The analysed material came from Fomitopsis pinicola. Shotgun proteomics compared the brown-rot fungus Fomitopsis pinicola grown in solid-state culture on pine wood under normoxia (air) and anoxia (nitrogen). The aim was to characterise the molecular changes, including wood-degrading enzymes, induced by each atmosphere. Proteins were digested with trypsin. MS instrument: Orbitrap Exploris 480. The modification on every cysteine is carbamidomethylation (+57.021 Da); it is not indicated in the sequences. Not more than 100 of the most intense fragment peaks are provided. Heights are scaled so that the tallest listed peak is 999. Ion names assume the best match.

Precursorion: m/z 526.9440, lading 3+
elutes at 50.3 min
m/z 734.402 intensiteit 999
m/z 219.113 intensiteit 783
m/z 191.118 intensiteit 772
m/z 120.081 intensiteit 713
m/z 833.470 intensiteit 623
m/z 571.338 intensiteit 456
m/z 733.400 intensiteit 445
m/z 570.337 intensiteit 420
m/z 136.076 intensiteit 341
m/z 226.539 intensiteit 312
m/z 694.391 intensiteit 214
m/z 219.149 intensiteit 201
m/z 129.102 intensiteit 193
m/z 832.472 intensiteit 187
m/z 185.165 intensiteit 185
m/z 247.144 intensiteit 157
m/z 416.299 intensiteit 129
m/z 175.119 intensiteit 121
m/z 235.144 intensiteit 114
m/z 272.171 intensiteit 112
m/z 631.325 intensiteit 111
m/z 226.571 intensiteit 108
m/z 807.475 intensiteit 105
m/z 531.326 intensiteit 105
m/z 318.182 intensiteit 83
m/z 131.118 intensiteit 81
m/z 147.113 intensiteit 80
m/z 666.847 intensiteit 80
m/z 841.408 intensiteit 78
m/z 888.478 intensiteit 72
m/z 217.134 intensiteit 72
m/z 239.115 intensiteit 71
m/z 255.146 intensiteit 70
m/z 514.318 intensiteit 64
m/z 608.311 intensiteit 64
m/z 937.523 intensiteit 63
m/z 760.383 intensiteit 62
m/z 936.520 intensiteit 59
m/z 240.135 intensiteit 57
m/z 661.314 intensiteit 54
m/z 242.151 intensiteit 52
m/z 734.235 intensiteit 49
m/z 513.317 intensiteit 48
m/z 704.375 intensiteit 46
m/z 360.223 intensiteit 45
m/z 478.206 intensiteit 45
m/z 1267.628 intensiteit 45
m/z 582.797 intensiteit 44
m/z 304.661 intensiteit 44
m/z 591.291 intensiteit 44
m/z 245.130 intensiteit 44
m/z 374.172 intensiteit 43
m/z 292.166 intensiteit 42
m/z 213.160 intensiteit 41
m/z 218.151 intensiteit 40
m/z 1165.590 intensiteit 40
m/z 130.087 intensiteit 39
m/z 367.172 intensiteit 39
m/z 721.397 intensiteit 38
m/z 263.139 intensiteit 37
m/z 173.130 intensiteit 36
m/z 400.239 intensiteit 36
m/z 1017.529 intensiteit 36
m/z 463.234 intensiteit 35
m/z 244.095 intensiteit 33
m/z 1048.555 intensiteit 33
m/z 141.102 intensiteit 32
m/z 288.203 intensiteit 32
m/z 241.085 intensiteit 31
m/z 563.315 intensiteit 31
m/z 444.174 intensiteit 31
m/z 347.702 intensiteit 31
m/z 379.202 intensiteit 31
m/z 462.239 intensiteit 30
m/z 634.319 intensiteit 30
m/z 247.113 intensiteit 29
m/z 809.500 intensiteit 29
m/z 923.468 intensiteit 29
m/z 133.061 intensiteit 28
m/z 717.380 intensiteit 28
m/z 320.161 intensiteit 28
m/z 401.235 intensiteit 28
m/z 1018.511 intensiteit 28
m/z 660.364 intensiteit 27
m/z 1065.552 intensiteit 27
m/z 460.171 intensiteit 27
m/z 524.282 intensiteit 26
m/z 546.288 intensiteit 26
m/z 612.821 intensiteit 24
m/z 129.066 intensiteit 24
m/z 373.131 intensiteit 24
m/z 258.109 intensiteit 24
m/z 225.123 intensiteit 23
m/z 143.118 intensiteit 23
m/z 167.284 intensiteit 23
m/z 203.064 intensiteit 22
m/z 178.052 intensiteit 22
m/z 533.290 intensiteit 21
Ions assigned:
- 120.08: imm F
- 219.15: a2+
- 129.10: y1-H2O+
- 247.14: b2+
- 631.33: y12++
- 318.18: b3+
- 147.11: y1+
- 666.85: y13++
- 888.48: y9+
- 760.38: y8+
- 661.31: y7+
- 360.22: y4+
- 582.80: y11++
- 218.15: y2+
- 130.09: y1-NH3+
- 1017.53: y10+
- 546.29: y6+
Peptide: VFAPFEKVDADAAAK
Probability correct: 99%
Modified residues: none
Error: +0.8 ppm
Backbone bonds with an ion: 11 of 14
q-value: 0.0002
Protein: GST N-terminal domain-containing protein (FOMPIDRAFT_1035256, S8FZQ2)
Measured neutral mass: 1577.810 Da
Further peaks fit a co-eluting peptide: AFVYGLQPR/2 at m/z 525.79, with y1+ 175.12, b2+ 219.11, y2+ 272.17, y4+ 513.32, y5+ 570.34, y6+ 733.40, y7+ 832.47